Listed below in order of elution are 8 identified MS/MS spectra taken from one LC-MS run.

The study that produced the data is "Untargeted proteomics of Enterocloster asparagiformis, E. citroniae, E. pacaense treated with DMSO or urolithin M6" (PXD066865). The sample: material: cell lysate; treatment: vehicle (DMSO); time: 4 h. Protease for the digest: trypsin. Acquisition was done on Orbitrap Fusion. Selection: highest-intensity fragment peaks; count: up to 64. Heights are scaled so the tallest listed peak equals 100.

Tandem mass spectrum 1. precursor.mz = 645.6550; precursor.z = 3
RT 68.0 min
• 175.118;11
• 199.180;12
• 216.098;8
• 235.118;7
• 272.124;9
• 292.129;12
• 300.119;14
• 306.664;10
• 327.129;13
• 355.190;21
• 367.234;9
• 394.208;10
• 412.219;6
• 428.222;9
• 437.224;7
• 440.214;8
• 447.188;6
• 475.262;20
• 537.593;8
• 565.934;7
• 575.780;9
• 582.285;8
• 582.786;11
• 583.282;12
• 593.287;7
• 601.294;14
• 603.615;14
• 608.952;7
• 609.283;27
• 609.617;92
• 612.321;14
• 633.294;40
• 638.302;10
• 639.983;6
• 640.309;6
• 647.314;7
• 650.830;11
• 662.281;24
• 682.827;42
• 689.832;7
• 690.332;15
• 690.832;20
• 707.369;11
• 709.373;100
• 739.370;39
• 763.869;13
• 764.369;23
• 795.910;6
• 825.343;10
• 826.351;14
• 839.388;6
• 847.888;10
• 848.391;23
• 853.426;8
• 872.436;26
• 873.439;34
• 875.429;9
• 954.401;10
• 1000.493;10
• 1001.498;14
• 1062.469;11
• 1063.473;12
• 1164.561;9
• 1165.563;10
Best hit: ENTIIVDGM[+15.9949]GDKDTIAAR
Estimated probability: 90%
Other contenders: none found
PTMs: oxidation on M9
Chemical formula: C79H135N23O31S
Assignments: {"175.118": "y1", "216.098": "a2", "272.124": "int(VDG)", "327.129": "b3-H2O", "440.214": "b4-H2O", "575.780": "y11(2+)", "601.294": "y12-CH4SO(2+)", "633.294": "y12(2+)", "639.983": "p-NH3(3+)", "650.830": "y13-CH4SO(2+)", "682.827": "y13(2+)", "707.369": "y14-CH4SO(2+)", "739.370": "y14(2+)", "795.910": "y15(2+)"}

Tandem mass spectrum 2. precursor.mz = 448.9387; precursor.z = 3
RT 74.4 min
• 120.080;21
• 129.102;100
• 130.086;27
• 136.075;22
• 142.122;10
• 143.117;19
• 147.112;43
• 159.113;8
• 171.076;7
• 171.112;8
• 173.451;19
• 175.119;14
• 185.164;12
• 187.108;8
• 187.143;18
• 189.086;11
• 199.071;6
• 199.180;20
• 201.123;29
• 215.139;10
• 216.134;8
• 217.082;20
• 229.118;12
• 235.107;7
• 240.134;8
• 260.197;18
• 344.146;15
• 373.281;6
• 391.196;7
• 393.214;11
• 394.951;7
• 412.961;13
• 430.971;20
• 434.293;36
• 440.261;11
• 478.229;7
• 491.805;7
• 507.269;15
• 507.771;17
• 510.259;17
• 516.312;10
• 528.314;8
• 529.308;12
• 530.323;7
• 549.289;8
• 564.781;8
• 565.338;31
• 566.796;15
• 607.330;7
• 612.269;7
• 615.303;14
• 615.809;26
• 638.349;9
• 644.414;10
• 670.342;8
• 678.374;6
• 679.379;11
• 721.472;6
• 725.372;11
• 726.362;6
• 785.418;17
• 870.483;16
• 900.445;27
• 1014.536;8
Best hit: SKFDLRPAGIIK
Estimated probability: 99%
Other contenders: none found
PTMs: none
Chemical formula: C62H105N17O16
Assignments: {"120.080": "imm. F", "129.102": "y1-H2O", "130.086": "y1-NH3", "147.112": "y1", "187.143": "y3(2+)", "216.134": "b2", "260.197": "y2", "373.281": "y3", "391.196": "int(KFD)", "434.293": "y8(2+)", "478.229": "b4", "491.805": "y9(2+)", "565.338": "y10(2+)"}

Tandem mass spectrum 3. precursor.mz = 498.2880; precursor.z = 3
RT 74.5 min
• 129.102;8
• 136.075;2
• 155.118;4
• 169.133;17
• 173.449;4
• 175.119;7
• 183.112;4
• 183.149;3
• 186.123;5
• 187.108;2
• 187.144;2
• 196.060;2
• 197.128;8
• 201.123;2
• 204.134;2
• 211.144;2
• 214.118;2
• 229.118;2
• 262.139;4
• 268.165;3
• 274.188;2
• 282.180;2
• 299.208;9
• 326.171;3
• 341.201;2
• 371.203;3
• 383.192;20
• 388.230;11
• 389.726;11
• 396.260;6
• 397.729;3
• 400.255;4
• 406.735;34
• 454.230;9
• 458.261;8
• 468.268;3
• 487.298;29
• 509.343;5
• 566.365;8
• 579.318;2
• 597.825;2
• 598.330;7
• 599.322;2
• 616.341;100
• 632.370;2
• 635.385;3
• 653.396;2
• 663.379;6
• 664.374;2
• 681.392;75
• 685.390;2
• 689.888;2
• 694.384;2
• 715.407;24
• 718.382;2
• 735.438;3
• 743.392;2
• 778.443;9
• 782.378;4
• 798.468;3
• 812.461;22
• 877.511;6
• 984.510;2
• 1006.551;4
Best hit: KVAPLGDPVEVNVR
Estimated probability: 99%
Other contenders: none found
PTMs: none
Chemical formula: C66H113N19O20
Assignments: {"169.133": "int(PV-CO)", "175.119": "y1", "186.123": "int(VN-CO)", "197.128": "int(PV)", "201.123": "int(VE-CO)", "211.144": "b2-NH3", "214.118": "int(VN)", "229.118": "int(VE)", "268.165": "int(VAP)", "274.188": "y2", "282.180": "b3-NH3", "299.208": "b3", "326.171": "int(PVE)", "341.201": "b7(2+)", "371.203": "y3-NH3", "383.192": "int(PLGD)", "388.230": "y3", "389.726": "b8(2+)", "396.260": "b4", "397.729": "y7-H2O(2+)", "406.735": "y7(2+)", "487.298": "y4", "509.343": "b5", "566.365": "b6", "597.825": "y11(2+)", "598.330": "y5-H2O", "616.341": "y5", "653.396": "a7", "663.379": "b7-H2O", "681.392": "b7", "715.407": "y6", "778.443": "b8", "812.461": "y7", "877.511": "b9", "984.510": "y9", "1006.551": "b10"}

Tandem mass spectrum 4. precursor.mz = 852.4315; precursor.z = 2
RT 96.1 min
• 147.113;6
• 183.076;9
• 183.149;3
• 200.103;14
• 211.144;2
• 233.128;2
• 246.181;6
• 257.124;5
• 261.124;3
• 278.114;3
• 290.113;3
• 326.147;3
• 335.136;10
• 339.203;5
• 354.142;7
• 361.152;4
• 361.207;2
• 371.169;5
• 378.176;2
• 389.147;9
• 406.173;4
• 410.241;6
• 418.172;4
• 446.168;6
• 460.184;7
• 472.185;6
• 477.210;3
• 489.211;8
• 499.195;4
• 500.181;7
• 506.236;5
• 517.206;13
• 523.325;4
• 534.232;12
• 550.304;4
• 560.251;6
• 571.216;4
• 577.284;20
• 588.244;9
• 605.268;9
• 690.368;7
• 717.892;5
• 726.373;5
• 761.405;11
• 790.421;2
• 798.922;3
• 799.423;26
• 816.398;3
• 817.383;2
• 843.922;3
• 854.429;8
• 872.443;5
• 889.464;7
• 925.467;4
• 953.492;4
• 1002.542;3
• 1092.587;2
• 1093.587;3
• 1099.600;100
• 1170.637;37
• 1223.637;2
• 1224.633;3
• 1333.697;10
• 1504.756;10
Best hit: AQGNYAPIQAISEDVK
Estimated probability: 99%
Other contenders: none found
PTMs: none
Chemical formula: C74H118N20O26
Assignments: {"147.113": "y1", "183.076": "b2-NH3", "183.149": "int(PI-CO)", "200.103": "b2", "211.144": "int(PI)", "246.181": "y2", "257.124": "b3", "278.114": "int(NY)", "335.136": "int(GNY)", "339.203": "int(PIQ)", "354.142": "b4-NH3", "361.207": "y3", "371.169": "b4", "406.173": "int(GNYA)", "410.241": "int(APIQ)", "506.236": "a5", "517.206": "b5-NH3", "523.325": "int(PIQAI)", "534.232": "b5", "550.304": "y10(2+)", "560.251": "y5-NH3", "577.284": "y5", "588.244": "b6-NH3", "605.268": "b6", "690.368": "y6", "761.405": "y7", "843.922": "p-NH3(2+)", "872.443": "y8-NH3", "889.464": "y8", "1002.542": "y9", "1099.600": "y10", "1170.637": "y11", "1333.697": "y12", "1504.756": "y14"}

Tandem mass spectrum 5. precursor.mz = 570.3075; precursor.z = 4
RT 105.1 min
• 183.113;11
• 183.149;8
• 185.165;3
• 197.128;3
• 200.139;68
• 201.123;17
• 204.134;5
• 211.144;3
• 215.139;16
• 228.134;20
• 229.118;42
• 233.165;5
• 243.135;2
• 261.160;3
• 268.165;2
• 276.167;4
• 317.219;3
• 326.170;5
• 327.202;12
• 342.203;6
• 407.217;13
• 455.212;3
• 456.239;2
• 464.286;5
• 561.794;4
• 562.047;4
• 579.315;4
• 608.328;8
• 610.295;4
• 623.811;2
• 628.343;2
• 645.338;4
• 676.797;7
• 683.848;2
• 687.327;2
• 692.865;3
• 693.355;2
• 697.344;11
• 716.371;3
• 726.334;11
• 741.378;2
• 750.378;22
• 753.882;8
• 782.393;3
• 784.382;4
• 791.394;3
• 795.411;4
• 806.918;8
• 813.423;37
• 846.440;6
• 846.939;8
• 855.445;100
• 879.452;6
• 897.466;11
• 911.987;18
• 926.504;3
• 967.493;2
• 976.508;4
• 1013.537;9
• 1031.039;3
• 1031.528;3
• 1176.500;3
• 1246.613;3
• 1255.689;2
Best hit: NLVEIPIDENKSIPHDFIGK
Estimated probability: 99%
Other contenders: none found
PTMs: none
Chemical formula: C103H164N26O32
Assignments: {"183.113": "int(SI-H2O)", "183.149": "int(IP-CO)", "200.139": "a2", "201.123": "int(SI)", "204.134": "y2", "211.144": "int(IP)", "215.139": "int(EI-CO)", "228.134": "b2", "229.118": "int(VE)", "233.165": "int(FI-CO)", "243.135": "int(EI)", "261.160": "int(FI)", "317.219": "y3", "326.170": "int(PID)", "327.202": "b3", "342.203": "int(LVE)", "407.217": "y7(2+)", "455.212": "int(PIDE)", "464.286": "y4", "579.315": "y5", "608.328": "y16(3+)", "610.295": "int(PHDFI)", "628.343": "y11(2+)", "692.865": "y12(2+)", "716.371": "y6", "741.378": "y13-H2O(2+)", "750.378": "y13(2+)", "795.411": "y7-H2O", "806.918": "y14(2+)", "813.423": "y7", "846.440": "y15-H2O(2+)", "846.939": "y15-NH3(2+)", "855.445": "y15(2+)", "911.987": "y16(2+)", "926.504": "y8", "976.508": "y17(2+)", "1013.537": "y9", "1255.689": "y11"}

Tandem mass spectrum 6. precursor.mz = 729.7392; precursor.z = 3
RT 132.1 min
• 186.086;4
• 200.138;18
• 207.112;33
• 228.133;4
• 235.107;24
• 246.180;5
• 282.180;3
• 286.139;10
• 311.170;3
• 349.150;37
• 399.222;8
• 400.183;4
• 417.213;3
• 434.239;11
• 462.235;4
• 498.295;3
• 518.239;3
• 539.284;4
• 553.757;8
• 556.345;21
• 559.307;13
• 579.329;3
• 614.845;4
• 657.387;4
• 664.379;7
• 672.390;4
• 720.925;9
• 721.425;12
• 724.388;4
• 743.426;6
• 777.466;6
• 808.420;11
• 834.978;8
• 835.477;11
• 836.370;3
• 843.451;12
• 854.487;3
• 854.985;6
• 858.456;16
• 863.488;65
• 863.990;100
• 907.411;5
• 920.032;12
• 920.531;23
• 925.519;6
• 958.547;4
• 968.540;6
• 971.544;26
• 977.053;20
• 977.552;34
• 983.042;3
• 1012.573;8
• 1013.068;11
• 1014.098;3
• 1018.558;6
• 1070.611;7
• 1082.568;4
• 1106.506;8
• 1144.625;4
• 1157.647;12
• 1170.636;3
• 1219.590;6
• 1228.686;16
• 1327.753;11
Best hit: YANIGDIIVASVKDATPGGVVK
Estimated probability: 99%
Other contenders: none found
PTMs: none
Chemical formula: C98H163N25O31
Assignments: {"186.086": "int(AN)", "200.138": "int(NI-CO)", "207.112": "a2", "228.133": "int(NI)", "235.107": "b2", "246.180": "y2", "286.139": "int(IGD)", "311.170": "int(PGGV)", "349.150": "b3", "399.222": "int(IGDI)", "400.183": "int(NIGD)", "434.239": "a4", "462.235": "b4", "556.345": "y6", "579.329": "y12(2+)", "614.845": "y13(2+)", "657.387": "y7", "664.379": "y14(2+)", "720.925": "y15(2+)", "721.425": "y15(2+) isotope", "777.466": "y16(2+)", "834.978": "y17(2+)", "835.477": "y17(2+) isotope", "843.451": "y9", "854.487": "y18-H2O(2+)", "854.985": "y18-NH3(2+)", "863.488": "y18(2+)", "863.990": "y18(2+) isotope", "920.032": "y19(2+)", "920.531": "y19(2+) isotope", "968.540": "y20-NH3(2+)", "971.544": "y10", "977.053": "y20(2+)", "977.552": "y20(2+) isotope", "1012.573": "y21(2+)", "1013.068": "y21(2+) isotope", "1070.611": "y11", "1157.647": "y12", "1228.686": "y13", "1327.753": "y14"}

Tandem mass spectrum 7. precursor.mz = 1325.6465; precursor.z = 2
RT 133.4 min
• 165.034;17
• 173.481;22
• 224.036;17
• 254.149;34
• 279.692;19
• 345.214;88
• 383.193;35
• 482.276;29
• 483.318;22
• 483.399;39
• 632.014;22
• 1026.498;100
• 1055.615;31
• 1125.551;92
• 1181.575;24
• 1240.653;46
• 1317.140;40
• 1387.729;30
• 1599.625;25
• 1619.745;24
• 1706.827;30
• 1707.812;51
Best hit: GITEPTPTFSAC[+58.0055]FGQAFLELHPTK
Estimated probability: 90%
Other contenders: none found
Assignments: {"254.149": "b3-H2O", "345.214": "y3", "383.193": "b4-H2O", "482.276": "y4", "1026.498": "y18(2+)", "1125.551": "y20(2+)", "1181.575": "y21-NH3(2+)", "1240.653": "y11", "1317.140": "p-NH3(2+)", "1387.729": "y12", "1706.827": "y15"}

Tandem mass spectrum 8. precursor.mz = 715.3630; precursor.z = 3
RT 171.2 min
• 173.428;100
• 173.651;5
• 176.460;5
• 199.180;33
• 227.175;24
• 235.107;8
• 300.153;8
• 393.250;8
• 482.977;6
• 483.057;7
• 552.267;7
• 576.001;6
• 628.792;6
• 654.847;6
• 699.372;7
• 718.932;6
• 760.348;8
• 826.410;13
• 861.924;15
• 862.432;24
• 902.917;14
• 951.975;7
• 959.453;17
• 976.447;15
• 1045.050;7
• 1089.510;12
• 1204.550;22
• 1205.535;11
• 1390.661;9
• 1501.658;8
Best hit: ILIGEVESVDISEEFAHEK
Estimated probability: 90%
Other contenders: none found
PTMs: none
Chemical formula: C95H150N22O34
Assignments: {"199.180": "a2", "227.175": "b2", "300.153": "int(IGE)", "760.348": "y6", "902.917": "y16(2+)", "959.453": "y17(2+)", "976.447": "y8", "1089.510": "y9", "1204.550": "y10", "1390.661": "y12", "1501.658": "y13-H2O"}